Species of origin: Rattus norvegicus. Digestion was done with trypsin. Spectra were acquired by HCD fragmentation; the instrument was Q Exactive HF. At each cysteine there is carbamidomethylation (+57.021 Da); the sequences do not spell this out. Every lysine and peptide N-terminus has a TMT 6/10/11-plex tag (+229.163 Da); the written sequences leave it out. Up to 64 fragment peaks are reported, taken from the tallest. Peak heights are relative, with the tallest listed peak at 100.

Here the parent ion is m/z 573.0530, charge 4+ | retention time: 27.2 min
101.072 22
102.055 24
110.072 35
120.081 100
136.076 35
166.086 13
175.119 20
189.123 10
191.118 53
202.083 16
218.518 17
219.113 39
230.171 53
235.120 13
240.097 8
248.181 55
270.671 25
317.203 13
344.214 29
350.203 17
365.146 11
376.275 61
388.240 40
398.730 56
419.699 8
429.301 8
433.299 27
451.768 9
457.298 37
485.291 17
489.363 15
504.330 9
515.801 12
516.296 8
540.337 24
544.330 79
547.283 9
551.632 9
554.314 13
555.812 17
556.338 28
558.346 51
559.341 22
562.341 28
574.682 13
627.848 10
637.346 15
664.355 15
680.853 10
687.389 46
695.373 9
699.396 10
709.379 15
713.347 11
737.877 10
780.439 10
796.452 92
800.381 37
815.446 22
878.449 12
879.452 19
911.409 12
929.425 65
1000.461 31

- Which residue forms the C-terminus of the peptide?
  Lysine, symbol K.

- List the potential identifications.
  NLTEQNSYSNIPHEGK
Probability: 99%

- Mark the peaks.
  {"101.07": "immonium Q", "102.06": "immonium E", "110.07": "immonium H", "136.08": "immonium Y", "202.08": "internal NS", "230.17": "intact tag", "235.12": "internal PH", "344.21": "b1", "350.20": "y4^2+", "365.15": "internal NSY", "376.28": "y1", "398.73": "y5^2+", "429.30": "a2", "433.30": "y2", "457.30": "b2", "540.34": "b3-H2O", "544.33": "y3-H2O", "555.81": "y8^2+", "558.35": "b3", "562.34": "y3", "637.35": "y9^2+", "680.85": "y10^2+", "687.39": "b4", "699.40": "y4", "737.88": "y11^2+", "796.45": "y5", "815.45": "b5"}

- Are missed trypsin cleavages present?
  None were missed.

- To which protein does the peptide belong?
  Family with sequence similarity 120 member A (Fam120a, D4AB03), residues 409 to 424; number of other genes with the same peptide: 1.

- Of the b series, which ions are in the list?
  b1, b2, b3, b4 and b5.

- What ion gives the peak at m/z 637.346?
  Ion y9^2+ is the peak at m/z 637.346: the last 9 residues (YSNIPHEGK), charge 2+.